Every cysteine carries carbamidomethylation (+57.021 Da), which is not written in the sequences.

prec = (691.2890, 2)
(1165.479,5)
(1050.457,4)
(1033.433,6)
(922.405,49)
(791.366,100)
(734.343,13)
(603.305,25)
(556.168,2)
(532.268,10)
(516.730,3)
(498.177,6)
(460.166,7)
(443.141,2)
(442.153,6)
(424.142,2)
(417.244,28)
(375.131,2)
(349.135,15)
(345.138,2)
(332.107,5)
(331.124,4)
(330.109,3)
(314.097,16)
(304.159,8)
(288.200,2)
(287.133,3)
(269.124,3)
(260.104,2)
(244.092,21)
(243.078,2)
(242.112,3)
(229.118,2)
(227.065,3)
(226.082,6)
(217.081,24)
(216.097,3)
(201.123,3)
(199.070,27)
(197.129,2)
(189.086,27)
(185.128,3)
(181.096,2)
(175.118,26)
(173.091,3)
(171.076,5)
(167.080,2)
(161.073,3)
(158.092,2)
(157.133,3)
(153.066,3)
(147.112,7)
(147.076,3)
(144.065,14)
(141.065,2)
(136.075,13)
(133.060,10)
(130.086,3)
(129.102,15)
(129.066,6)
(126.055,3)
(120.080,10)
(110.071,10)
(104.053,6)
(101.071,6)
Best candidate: DTDQMGMADIER
Certainty: secure
Close rivals: n/a
Modifications: none; Theoretical neutral mass: 1380.5650 Da; Precursor mass error: -1.1 ppm; Matched intensity: 72%; Backbone bonds with an ion: 10 of 11; Observed mass: 1380.563 Da; Residues whose order the peaks leave open: D1-T2
Fragment ions:
(1165.479,5) (y_10)
(1050.457,4) (y_9)
(1033.433,6) (y_9-NH3)
(922.405,49) (y_8)
(791.366,100) (y_7)
(734.343,13) (y_6)
(603.305,25) (y_5)
(556.168,2) (unknown)
(532.268,10) (y_4)
(516.730,3) (y_9-H2O²⁺)
(498.177,6) (unknown)
(460.166,7) (b_4)
(443.141,2) (b_4-NH3)
(442.153,6) (b_4-H2O)
(424.142,2) (unknown)
(417.244,28) (y_3)
(375.131,2) (int DQM)
(349.135,15) (unknown)
(345.138,2) (int TDQ)
(332.107,5) (b_3)
(331.124,4) (unknown)
(330.109,3) (unknown)
(314.097,16) (b_3-H2O)
(304.159,8) (y_2)
(288.200,2) (unknown)
(287.133,3) (y_2-NH3)
(269.124,3) (unknown)
(260.104,2) (int QM)
(244.092,21) (int DQ)
(243.078,2) (unknown)
(242.112,3) (unknown)
(229.118,2) (int DI)
(227.065,3) (unknown)
(226.082,6) (unknown)
(217.081,24) (b_2)
(216.097,3) (int DQ-CO)
(201.123,3) (int DI-CO)
(199.070,27) (b_2-H2O)
(197.129,2) (unknown)
(189.086,27) (a_2)
(185.128,3) (unknown)
(181.096,2) (unknown)
(175.118,26) (y_1)
(173.091,3) (unknown)
(171.076,5) (unknown)
(167.080,2) (unknown)
(161.073,3) (unknown)
(158.092,2) (y_1-NH3)
(157.133,3) (unknown)
(153.066,3) (unknown)
(147.112,7) (unknown)
(147.076,3) (unknown)
(144.065,14) (unknown)
(141.065,2) (unknown)
(136.075,13) (unknown)
(133.060,10) (unknown)
(130.086,3) (unknown)
(129.102,15) (unknown)
(129.066,6) (unknown)
(126.055,3) (unknown)
(120.080,10) (unknown)
(110.071,10) (unknown)
(104.053,6) (imm. M)
(101.071,6) (imm. Q)

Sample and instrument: Cleavage enzyme: trypsin. Analysis was carried out on Q Exactive. The software merged each recognised isotope cluster into one peak at charge 1.